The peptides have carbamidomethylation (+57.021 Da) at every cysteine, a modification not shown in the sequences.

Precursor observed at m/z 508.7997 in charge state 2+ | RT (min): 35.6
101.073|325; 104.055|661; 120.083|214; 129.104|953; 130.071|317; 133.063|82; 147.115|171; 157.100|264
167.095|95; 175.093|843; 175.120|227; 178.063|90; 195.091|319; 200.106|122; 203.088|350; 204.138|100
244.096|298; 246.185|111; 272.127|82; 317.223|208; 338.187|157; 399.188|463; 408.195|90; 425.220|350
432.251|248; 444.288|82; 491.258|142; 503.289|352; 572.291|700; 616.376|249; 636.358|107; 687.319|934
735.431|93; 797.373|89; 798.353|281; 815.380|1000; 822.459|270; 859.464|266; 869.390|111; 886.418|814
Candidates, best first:
#1 STNGNIIIGK - 0.90
Molecular formula: C43H77N13O15
Explained intensity: 4%
Cleavages seen: 3 of 9
Precursor neutral mass: 1015.585 Da
Ion assignments: 147.115 y1; 204.138 y2; 317.223 y3

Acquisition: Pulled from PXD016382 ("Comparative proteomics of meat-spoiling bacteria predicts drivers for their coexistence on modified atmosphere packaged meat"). Enzyme used for proteolysis: trypsin. Spectra were acquired by HCD fragmentation; the instrument was Q Exactive HF-X.